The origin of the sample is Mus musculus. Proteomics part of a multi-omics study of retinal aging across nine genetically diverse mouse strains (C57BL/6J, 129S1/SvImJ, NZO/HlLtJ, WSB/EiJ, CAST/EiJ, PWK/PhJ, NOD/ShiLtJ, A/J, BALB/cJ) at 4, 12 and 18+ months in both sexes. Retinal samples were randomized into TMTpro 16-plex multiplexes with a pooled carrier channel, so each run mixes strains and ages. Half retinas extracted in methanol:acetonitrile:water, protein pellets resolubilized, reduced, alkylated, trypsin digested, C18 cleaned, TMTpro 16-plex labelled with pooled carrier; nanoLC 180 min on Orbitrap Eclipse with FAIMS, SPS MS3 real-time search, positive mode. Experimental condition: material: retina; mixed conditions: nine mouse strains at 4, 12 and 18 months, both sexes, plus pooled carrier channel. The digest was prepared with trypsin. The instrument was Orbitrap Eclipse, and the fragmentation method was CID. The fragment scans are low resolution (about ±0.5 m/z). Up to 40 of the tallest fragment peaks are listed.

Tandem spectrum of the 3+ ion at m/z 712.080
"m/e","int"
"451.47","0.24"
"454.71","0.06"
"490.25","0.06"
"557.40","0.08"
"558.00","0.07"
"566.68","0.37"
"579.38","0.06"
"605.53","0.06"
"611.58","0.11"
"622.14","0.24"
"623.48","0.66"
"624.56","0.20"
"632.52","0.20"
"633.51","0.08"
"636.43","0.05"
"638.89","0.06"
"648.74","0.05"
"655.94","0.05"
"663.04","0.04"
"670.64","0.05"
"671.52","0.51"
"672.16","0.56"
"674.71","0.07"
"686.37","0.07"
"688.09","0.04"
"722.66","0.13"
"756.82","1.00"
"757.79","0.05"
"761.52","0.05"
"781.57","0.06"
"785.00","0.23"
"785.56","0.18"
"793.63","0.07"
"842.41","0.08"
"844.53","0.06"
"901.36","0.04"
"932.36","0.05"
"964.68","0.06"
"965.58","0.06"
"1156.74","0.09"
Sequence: [+304.2071]-DIVPGDIVEVAVGDK[+304.2071] (confident)
PTMs: a TMTpro tag on the N-terminus and a TMTpro tag on K15
Molecular formula: C83[13C]14H162N18[15N]4O30
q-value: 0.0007
Residues the ladder does not order: D1-V3, P4-V8
Matched peaks: y1 at 451.47 | b8++ at 557.40 | y2 at 566.68 | y3-H2O at 605.53 | b9++ at 622.14 | y3 at 623.48 | y3 iso1 at 624.56 | b3 at 632.52 | b3 iso1 at 633.51 | b10++ at 671.52 | y4 at 722.66 | b12++ at 756.82 | b13++ at 785.00 | y5 at 793.63 | b14++ at 842.41